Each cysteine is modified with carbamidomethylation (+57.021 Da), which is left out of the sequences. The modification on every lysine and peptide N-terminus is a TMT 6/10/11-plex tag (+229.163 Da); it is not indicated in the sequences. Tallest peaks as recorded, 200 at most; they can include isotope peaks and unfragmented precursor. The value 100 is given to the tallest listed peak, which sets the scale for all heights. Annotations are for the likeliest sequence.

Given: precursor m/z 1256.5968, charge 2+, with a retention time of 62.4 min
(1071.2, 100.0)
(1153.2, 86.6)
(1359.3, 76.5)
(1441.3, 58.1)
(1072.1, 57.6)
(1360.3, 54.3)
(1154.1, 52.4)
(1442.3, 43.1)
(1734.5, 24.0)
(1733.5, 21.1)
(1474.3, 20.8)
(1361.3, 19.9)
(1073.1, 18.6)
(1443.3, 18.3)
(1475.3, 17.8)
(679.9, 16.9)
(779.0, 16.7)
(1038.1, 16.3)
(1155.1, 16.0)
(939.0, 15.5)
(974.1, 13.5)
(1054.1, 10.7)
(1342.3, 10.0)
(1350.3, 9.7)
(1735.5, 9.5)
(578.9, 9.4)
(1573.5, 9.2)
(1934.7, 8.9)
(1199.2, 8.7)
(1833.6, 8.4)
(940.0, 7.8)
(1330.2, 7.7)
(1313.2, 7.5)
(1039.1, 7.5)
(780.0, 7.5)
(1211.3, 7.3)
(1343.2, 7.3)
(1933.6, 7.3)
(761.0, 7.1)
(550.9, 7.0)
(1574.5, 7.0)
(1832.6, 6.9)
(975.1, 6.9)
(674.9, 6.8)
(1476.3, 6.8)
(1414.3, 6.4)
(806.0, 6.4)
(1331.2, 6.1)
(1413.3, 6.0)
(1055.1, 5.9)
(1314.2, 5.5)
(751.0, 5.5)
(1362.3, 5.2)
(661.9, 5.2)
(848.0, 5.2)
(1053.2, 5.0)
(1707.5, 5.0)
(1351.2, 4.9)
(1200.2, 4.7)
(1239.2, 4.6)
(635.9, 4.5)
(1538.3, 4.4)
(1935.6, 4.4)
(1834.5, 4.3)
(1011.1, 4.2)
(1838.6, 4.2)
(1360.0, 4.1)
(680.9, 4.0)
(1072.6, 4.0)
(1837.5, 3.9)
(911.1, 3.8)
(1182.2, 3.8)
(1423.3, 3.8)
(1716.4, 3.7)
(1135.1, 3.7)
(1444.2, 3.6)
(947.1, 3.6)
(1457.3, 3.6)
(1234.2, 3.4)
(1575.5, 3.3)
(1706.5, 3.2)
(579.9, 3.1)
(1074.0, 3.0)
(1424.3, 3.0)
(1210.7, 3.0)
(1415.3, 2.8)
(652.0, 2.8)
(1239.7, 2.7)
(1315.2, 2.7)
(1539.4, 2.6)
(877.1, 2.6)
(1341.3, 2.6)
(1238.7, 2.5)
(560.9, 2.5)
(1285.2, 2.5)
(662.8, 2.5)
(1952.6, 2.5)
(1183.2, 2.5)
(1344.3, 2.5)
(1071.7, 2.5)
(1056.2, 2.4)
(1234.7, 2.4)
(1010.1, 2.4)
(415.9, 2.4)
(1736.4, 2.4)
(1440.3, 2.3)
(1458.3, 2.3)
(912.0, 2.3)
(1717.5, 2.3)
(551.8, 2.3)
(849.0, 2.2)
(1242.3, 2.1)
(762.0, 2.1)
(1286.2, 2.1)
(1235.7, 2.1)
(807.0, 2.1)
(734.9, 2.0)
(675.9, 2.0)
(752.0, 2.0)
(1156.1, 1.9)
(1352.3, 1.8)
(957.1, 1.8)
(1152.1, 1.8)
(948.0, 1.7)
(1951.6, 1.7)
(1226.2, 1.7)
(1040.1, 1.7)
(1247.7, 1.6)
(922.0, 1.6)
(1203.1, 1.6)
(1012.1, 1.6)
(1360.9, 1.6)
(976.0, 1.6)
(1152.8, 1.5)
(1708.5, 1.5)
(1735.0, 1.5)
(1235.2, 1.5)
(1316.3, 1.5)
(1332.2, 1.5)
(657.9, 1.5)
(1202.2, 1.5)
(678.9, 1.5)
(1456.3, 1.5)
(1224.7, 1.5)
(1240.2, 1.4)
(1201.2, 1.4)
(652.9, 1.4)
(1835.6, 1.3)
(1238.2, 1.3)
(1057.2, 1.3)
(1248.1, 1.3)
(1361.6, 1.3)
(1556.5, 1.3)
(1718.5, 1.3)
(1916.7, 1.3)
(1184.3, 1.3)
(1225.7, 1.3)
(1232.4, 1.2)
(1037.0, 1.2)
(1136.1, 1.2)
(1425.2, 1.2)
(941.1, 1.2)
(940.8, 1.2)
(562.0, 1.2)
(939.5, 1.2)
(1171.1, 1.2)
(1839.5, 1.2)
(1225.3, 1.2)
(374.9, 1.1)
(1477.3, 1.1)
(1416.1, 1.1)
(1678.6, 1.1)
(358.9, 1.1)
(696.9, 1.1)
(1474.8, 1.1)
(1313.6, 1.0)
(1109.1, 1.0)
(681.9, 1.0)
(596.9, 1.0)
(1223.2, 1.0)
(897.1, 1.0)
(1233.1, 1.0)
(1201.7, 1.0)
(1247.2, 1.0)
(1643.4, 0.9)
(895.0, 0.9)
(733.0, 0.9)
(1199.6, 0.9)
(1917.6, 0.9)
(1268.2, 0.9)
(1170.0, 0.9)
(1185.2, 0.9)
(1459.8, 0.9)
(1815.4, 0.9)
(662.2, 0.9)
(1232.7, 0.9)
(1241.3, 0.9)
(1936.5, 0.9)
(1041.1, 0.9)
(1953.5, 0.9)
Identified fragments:
m/z 674.9: y6
m/z 806.0: y7
m/z 877.1: y8
m/z 974.1: y9
m/z 1071.2: y10
m/z 1199.2: y11
m/z 1359.3: y12
m/z 1474.3: y13
m/z 1573.5: y14
m/z 1733.5: y15
m/z 1832.6: y16
m/z 415.9: b2
m/z 578.9: b3
m/z 679.9: b4
m/z 779.0: b5
m/z 939.0: b6
m/z 1038.1: b7
m/z 1153.2: b8
m/z 1313.2: b9
m/z 1441.3: b10
m/z 1538.3: b11
m/z 1706.5: b13
m/z 1837.5: b14
m/z 1053.2: y10-H2O
m/z 1054.1: y10-NH3
m/z 1182.2: y11-NH3
m/z 1341.3: y12-H2O
m/z 1342.3: y12-NH3
m/z 1457.3: y13-NH3
m/z 1716.4: y15-NH3
m/z 761.0: b5-H2O
m/z 1135.1: b8-H2O
m/z 1423.3: b10-H2O
m/z 550.9: a3
m/z 652.0: a4
m/z 751.0: a5
m/z 911.1: a6
m/z 1010.1: a7
m/z 1285.2: a9
m/z 579.9: b3 M+1
m/z 675.9: y6 M+1
m/z 680.9: b4 M+1
m/z 762.0: b5-H2O M+1
m/z 780.0: b5 M+1
m/z 807.0: y7 M+1
m/z 975.1: y9 M+1
m/z 1039.1: b7 M+1
m/z 1055.1: y10-NH3 M+1
m/z 1136.1: b8-H2O M+1
m/z 1154.1: b8 M+1
m/z 1183.2: y11-NH3 M+1
m/z 1343.2: y12-NH3 M+1
m/z 1442.3: b10 M+1
m/z 1458.3: y13-NH3 M+1
m/z 1539.4: b11 M+1
m/z 1574.5: y14 M+1
m/z 1717.5: y15-NH3 M+1
m/z 1734.5: y15 M+1
m/z 1833.6: y16 M+1
m/z 1838.6: b14 M+1
Proposed sequence: EGYTVCVDCQPPAMNSVSLR - 99%
Modifications: only the fixed ones; Calculated monoisotopic mass: 2511.1759 Da; Precursor error: +1.2 ppm; Intensity explained: 60%; Backbone bonds with an ion: 13 of 19; Source protein: Somatomedin-B and thrombospondin type-1 domain-containing protein (SBSPON, Q8IVN8); Species: Homo sapiens; Measured neutral mass: 2511.179 Da

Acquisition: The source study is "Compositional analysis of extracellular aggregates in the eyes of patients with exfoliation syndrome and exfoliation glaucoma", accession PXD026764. The sample was prepared from Homo sapiens. Experimental condition: material: lens capsule; fraction: 21% acetonitrile elution step. Protein digestion was performed with trypsin. The peptide ions were fragmented by CID; the mass spectrometer was Orbitrap Fusion. Fragment tolerance: 0.5 m/z.